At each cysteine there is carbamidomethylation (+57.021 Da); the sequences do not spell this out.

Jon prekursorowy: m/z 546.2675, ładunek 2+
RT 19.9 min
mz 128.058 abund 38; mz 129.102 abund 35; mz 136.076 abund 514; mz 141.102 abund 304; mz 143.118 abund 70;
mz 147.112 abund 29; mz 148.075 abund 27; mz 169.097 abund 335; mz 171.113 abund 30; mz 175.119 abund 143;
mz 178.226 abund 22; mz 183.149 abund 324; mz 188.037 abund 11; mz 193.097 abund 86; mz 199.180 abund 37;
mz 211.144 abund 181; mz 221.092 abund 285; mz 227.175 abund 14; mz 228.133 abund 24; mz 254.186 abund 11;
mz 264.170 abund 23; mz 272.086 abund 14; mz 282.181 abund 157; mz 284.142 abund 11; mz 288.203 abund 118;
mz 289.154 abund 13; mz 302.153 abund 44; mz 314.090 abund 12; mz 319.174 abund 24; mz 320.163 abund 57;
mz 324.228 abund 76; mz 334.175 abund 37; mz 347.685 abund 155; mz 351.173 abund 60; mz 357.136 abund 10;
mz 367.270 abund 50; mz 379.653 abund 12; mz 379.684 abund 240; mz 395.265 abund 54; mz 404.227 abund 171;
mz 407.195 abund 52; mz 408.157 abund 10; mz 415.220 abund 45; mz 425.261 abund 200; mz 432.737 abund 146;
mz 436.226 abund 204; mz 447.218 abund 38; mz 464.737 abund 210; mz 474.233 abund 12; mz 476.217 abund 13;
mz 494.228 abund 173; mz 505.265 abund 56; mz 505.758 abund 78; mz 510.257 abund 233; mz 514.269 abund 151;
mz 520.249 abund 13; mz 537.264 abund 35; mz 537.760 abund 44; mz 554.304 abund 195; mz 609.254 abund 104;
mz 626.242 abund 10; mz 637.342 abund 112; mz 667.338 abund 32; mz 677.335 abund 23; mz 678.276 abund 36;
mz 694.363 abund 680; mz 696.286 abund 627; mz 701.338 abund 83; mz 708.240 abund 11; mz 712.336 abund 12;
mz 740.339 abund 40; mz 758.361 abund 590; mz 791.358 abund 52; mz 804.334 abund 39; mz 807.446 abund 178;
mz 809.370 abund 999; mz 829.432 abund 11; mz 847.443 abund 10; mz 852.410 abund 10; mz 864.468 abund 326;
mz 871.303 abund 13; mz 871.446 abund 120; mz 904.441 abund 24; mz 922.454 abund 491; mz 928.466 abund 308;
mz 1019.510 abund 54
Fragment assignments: 694.363 (y6-64), 758.361 (y6), 136.076 (immonium Y), 864.468 (y8-64), 928.466 (y8), 221.092 (b2), 379.684 (y6^2), 464.737 (y8^2), 436.226 (y7^2), 425.261 (y3), 554.304 (y4), 807.446 (y7-64), 404.227 (y7-64^2), 347.685 (y6-64^2), 514.269 (precursor-64^2), 432.737 (y8-64^2), 175.119 (y1), 871.446 (y7), 288.203 (y2), 637.342 (y5-64), 193.097 (a2), 701.338 (y5), 351.173 (y5^2), 537.760 (precursor-17^2), 740.339 (b7-64), 804.334 (b7), 334.175 (b3), 537.264 (precursor-18^2), 228.133 (internal GLG), 319.174 (y5-64^2), 474.233 (b5-64)
Leading candidate: YGLGM[Oxidation]EHLR (99%)
Modifications: oxidation on M5
Error: -2.3 ppm
Bonds covered: 8 of 8
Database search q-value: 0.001
Protein: Receptor tyrosine-protein kinase erbB-2 (ERBB2, P04626)
Protein positions: 343-351
Precursor neutral mass: 1090.520 Da
Termini: one end was not made by the enzyme

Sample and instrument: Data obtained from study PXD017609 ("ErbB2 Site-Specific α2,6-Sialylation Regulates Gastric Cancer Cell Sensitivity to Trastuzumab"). The origin of the sample is Homo sapiens. Conditions of this sample: material: ErbB2 immunoprecipitate, gel band. The peptides result from digestion with trypsin. Fragmentation by HCD; spectra measured on Orbitrap Fusion.